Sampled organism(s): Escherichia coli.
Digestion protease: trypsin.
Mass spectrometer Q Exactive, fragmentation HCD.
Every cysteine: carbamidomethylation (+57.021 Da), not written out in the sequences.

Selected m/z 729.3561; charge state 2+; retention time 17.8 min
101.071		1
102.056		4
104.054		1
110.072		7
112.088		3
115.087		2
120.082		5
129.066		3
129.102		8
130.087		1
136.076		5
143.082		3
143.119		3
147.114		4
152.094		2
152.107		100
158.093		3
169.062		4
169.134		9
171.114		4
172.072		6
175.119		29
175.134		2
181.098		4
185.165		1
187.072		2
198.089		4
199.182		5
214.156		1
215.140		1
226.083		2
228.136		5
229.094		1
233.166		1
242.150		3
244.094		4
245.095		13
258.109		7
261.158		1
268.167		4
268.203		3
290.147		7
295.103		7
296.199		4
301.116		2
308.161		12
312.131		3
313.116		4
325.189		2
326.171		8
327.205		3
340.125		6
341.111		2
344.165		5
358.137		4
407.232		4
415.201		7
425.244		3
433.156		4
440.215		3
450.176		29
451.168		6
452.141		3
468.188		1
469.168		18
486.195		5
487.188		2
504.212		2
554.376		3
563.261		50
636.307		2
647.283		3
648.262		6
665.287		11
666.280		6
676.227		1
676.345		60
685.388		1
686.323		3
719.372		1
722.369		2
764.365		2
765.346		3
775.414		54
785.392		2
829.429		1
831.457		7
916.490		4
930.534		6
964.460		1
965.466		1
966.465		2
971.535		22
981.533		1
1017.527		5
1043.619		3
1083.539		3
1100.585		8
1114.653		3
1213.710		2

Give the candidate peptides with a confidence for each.
1. EGGNEK(cr)VILCDR (0.99)

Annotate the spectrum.
102.056	a(1)
112.088	Imm-R-17
158.093	y(1)-17
169.062	b(2)-18
172.072	int. GN
175.119	y(1)
187.072	b(2)
226.083	b(3)-18
229.094	int. GGN
244.094	b(3)
268.203	int. K(cr)V-28
290.147	y(2)
296.199	int. K(cr)V
301.116	int. GNE
308.161	int. EK(cr)-18
326.171	int. EK(cr)
340.125	b(4)-18
341.111	b(4)-17
358.137	b(4)
440.215	int. NEK(cr)
450.176	y(3)
469.168	b(5)-18
563.261	y(4)
665.287	b(6)-18
666.280	b(6)-17
676.345	y(5)
764.365	b(7)-18
765.346	b(7)-17
775.414	y(6)
971.535	y(7)
1100.585	y(8)

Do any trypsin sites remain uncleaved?
Missed cleavages: none.

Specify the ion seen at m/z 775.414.
Peak m/z 775.414 -> y(6): the last 6 residues (VILCDR), charge 1+.